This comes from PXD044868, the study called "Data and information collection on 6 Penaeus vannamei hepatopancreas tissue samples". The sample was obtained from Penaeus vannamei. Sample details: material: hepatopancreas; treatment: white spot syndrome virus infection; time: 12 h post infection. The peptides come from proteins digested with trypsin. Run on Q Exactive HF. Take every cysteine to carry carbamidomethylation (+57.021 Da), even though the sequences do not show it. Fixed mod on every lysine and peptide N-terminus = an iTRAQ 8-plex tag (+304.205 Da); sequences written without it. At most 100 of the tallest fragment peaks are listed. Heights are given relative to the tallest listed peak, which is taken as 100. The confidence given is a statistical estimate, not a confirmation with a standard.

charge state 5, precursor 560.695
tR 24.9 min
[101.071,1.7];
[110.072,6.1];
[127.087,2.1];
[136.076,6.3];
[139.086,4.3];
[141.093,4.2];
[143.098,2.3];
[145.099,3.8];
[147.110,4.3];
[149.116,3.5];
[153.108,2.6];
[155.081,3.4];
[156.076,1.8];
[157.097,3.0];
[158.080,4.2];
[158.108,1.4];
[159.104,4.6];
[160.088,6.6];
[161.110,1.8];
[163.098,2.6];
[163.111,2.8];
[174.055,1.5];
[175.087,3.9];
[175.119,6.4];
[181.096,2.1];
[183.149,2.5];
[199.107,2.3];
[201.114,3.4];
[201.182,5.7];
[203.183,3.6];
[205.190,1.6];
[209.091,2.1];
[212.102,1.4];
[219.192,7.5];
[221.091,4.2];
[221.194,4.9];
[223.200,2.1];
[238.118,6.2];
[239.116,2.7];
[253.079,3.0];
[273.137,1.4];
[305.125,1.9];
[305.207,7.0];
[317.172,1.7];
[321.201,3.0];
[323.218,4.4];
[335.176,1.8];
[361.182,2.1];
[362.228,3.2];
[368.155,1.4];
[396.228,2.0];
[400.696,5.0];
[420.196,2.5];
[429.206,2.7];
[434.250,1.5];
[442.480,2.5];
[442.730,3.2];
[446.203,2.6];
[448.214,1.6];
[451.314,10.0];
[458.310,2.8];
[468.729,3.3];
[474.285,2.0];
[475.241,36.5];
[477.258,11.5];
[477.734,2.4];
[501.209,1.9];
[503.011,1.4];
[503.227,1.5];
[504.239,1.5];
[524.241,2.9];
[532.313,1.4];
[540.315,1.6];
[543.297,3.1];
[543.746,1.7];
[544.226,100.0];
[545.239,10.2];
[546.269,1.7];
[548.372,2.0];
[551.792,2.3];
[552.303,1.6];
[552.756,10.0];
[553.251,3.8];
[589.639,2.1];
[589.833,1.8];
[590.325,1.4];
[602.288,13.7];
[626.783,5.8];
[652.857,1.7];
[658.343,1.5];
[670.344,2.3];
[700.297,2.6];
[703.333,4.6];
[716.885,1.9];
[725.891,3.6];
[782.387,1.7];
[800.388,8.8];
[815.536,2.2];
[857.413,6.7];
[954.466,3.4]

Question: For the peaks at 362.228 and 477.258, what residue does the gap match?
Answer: Difference 115.030, in line with aspartate (D) (residue mass 115.027).

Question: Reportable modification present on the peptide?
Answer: Negative.

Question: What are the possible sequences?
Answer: GDPGKDGSAGPIGQPGPTGPSGER (prob. 99%)

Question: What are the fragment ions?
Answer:
175.119 y1 +R
361.182 y3 +GE
181.096 y3(2+)
448.214 y4 +S
273.137 y5(2+) +P
602.288 y6 +G
703.333 y7 +T
800.388 y8 +P
400.696 y8(2+)
857.413 y9 +G
429.206 y9(2+)
954.466 y10 +P
477.734 y10(2+)
362.228 b1 +G
477.258 b2 +D
532.313 b5(2+) +PGK
589.833 b6(2+) +D
725.891 b10(2+)
782.387 y8-H2O
420.196 y9-H2O(2+)
468.729 y10-H2O(2+)
652.857 b8-H2O(2+)
716.885 b10-H2O(2+)
101.071 imm(Q)

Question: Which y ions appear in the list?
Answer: y1, y3, y4, y5, y6, y7, y8, y9 and y10.